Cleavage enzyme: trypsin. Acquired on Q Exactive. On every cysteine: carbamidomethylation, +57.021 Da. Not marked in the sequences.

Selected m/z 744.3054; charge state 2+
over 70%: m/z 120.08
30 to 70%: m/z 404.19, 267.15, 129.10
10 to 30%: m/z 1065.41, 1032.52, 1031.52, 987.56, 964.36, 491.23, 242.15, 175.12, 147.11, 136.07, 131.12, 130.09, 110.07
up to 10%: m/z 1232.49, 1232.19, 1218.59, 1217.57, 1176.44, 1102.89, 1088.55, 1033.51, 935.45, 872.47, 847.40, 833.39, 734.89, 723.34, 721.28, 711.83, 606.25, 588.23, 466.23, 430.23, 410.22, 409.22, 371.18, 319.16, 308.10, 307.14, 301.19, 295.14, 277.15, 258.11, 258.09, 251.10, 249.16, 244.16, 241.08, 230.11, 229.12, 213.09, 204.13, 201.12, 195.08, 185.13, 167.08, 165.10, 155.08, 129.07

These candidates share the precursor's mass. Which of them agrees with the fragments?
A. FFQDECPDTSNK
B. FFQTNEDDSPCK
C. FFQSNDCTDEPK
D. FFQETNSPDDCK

B, namely FFQTNEDDSPCK.

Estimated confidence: 99%
Identified fragments: 120.08 is imm F | 129.10 is y1-H2O+ | 130.09 is y1-NH3+ | 147.11 is y1+ | 230.11 is int. QT | 267.15 is a2+ | 295.14 is b2+ | 307.14 is y2+ | 404.19 is y3+ | 491.23 is y4+ | 606.25 is y5+ | 721.28 is y6+ | 964.36 is y8+ | 1065.41 is y9+ | 1176.44 is y10-NH3+